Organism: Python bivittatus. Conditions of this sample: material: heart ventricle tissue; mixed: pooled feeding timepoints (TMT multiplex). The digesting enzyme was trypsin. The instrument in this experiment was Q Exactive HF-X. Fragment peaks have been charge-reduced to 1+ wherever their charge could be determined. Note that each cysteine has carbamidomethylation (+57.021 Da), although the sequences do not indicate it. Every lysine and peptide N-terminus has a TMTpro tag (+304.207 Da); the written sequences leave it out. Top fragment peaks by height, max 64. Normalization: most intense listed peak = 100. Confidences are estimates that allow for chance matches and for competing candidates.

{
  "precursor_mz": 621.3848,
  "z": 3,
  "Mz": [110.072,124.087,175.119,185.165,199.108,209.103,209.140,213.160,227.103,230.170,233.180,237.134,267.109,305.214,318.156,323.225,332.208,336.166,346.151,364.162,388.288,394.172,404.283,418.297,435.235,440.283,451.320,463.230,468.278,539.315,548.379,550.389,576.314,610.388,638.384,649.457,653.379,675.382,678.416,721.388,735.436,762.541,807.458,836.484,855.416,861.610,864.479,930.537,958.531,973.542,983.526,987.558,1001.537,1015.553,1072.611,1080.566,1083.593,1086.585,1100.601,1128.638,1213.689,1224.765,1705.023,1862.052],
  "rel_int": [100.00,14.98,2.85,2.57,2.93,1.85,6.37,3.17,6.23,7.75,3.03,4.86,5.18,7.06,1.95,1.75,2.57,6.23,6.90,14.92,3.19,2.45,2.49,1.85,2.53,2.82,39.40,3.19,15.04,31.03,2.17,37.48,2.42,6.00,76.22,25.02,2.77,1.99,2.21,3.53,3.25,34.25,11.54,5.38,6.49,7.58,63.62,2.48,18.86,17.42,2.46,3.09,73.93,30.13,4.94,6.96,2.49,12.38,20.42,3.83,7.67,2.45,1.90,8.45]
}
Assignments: {"451.32": "y_1", "550.39": "y_2", "649.46": "y_3", "762.54": "y_4", "861.61": "y_5", "1224.77": "y_8", "468.28": "b_1", "539.32": "b_2", "638.38": "b_3", "735.44": "b_4", "864.48": "b_5", "1001.54": "b_6", "1100.60": "b_7", "1213.69": "b_8", "983.53": "b_6-H2O", "440.28": "a_1", "610.39": "a_3", "836.48": "a_5", "973.54": "a_6", "1072.61": "a_7", "185.17": "internal VL-CO", "199.11": "internal PE-CO", "209.14": "internal HV-CO", "213.16": "internal VL", "227.10": "internal PE", "237.13": "internal HV", "267.11": "internal EH", "346.15": "internal PEH-H2O", "364.16": "internal PEH", "463.23": "internal VPEH", "576.31": "internal PEHVL", "675.38": "internal PEHVLV", "110.07": "Imm-H", "305.21": "whole tag"}
First choice: YAVPEHVLVVK [99%]
Mods: only the fixed ones; Calculated mass: 1861.1323 Da; Share of listed intensity explained: 79%; Backbone bonds with an ion: 10 of 10; From protein: Acetyl-coenzyme A synthetase (ACSS1, A0A9F2R4R5); Protein's organism: Python bivittatus; Neutral mass: 1861.133 Da; Residues whose order the peaks leave open: none